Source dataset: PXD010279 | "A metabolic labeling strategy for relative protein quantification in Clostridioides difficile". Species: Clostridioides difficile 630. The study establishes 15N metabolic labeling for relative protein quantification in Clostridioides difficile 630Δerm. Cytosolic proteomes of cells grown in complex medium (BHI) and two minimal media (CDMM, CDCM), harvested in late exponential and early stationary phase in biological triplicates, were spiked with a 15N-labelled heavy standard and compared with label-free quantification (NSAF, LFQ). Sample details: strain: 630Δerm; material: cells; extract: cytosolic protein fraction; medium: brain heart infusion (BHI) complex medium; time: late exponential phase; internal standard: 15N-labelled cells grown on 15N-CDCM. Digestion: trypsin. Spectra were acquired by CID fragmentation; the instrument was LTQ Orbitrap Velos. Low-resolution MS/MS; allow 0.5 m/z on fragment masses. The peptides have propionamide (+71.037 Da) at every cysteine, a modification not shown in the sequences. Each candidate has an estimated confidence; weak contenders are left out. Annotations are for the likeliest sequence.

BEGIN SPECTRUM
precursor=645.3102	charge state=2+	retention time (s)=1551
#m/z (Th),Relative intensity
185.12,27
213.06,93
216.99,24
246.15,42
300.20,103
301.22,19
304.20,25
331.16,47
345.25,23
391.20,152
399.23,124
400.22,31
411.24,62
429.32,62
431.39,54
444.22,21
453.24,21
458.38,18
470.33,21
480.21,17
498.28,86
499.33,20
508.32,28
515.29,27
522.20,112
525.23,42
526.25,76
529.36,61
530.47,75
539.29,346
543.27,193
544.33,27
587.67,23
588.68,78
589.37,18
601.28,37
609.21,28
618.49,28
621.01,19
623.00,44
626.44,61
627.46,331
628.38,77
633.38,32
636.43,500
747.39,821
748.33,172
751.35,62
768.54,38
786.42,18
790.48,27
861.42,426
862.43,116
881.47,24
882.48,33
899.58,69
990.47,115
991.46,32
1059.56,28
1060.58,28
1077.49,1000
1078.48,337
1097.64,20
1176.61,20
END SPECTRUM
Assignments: 304.20: y2, 391.20: y3, 522.20: y4, 747.39: y6, 861.42: y7, 431.39: y7(2+), 990.47: y8, 1077.49: y9, 539.29: y9(2+), 213.06: b2, 300.20: b3, 429.32: b4, 543.27: b5, 768.54: b7, 899.58: b8, 633.38: y5-NH3, 1059.56: y9-H2O, 411.24: b4-H2O, 525.23: b5-H2O, 526.25: b5-NH3, 751.35: b7-NH3, 881.47: b8-H2O, 882.48: b8-NH3, 1097.64: b10-H2O, 185.12: a2, 515.29: a5, 636.43: prec-H2O(2+), 544.33: b5 iso1, 748.33: y6 iso1, 862.43: y7 iso1, 991.46: y8 iso1, 1078.48: y9 iso1
Candidate: IVSENPQMSER
P(correct): 99%
Mods: none; Theoretical neutral mass: 1288.6082 Da; Error: -1.8 ppm; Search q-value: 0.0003; Residues the ladder does not order: I1-V2, P6-Q7, E10-R11